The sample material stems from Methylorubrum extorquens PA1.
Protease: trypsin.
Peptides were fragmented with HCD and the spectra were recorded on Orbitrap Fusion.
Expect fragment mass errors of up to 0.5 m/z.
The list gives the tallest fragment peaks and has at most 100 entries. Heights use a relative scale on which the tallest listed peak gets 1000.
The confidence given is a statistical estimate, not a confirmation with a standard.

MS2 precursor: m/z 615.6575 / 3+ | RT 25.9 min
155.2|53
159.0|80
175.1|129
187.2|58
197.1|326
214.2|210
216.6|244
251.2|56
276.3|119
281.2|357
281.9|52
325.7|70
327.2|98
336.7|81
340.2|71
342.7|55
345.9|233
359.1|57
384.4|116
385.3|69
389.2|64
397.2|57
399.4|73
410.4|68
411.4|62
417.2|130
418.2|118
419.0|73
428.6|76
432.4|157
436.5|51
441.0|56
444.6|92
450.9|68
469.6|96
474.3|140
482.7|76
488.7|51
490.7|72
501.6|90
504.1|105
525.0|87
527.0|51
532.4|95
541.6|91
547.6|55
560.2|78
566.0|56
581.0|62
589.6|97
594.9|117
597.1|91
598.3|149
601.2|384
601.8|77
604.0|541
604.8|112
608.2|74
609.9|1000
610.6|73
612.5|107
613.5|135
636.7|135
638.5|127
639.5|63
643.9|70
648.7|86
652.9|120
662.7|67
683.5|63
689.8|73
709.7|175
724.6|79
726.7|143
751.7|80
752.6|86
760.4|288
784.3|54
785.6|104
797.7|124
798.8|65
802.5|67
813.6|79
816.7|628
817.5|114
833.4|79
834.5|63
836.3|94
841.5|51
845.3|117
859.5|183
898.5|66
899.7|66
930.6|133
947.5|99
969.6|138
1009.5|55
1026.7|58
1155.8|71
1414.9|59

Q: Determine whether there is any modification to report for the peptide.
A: The answer is no.

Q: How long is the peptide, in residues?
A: Length: 17 residues.

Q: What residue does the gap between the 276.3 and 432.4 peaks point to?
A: The residue matching the gap of 156.1 is arginine (R), residue mass 156.1.

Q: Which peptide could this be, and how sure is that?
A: GRLTIANATAGEEERTR
Estimated confidence: 99%

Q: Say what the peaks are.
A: 175.1 [y1] | 276.3 [y2] | 432.4 [y3] | 216.6 [y3^2] | 281.2 [y4^2] | 345.9 [y5^2] | 947.5 [y8] | 474.3 [y8^2] | 525.0 [y9^2] | 652.9 [y12^2] | 709.7 [y13^2] | 760.4 [y14^2] | 816.7 [y15^2] | 597.1 [y16^3] | 214.2 [b2] | 327.2 [b3] | 541.6 [b5] | 612.5 [b6] | 726.7 [b7] | 797.7 [b8] | 399.4 [b8^2] | 898.5 [b9] | 969.6 [b10] | 1026.7 [b11] | 1155.8 [b12] | 785.6 [b15^2] | 836.3 [b16^2] | 802.5 [y6-NH3] | 859.5 [y7-NH3] | 197.1 [b2-NH3] | 609.9 [p-H2O^3] | 798.8 [b8 iso1]